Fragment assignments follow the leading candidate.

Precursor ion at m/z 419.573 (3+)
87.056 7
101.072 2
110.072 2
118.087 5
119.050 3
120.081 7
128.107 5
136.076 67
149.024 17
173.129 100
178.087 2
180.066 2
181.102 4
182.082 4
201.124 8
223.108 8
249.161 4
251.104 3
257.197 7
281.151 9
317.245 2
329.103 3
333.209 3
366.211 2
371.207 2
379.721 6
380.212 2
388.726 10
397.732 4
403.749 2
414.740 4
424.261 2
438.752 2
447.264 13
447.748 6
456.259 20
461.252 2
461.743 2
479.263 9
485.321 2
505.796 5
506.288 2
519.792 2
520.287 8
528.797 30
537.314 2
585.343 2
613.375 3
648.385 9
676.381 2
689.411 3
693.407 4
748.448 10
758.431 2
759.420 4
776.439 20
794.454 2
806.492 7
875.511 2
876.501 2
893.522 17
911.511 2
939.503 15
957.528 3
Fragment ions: 118.087: y1 | 281.151: y2 | 693.407: y5 | 806.492: y6 | 403.749: y6^2+ | 893.522: y7 | 447.264: y7^2+ | 528.797: y8^2+ | 585.343: y9^2+ | 201.124: b2 | 676.381: y5-NH3 | 875.511: y7-H2O | 876.501: y7-NH3 | 438.752: y7-NH3^2+ | 519.792: y8-H2O^2+ | 173.129: a2 | 223.108: internal YS-CO | 251.104: internal YS | 485.321: internal SIRK | 520.287: internal YSIR | 101.072: immonium Q | 136.076: immonium Y
Plausible peptides:
1) SLYSIRKQYV 99%
Elemental formula: C58H93N15O16
Monoisotopic mass: 1255.6925 Da
Share of listed intensity explained: 57%
Measured neutral mass: 1255.697 Da
Residues whose order the peaks leave open: R6-Q8

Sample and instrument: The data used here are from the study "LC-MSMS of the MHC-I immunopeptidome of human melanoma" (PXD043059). The sample originates from Homo sapiens. Sample details: extract: MHC class I immunoprecipitated peptides. No digest: the peptides were measured without adding a protease. Instrument of acquisition: orbitrap.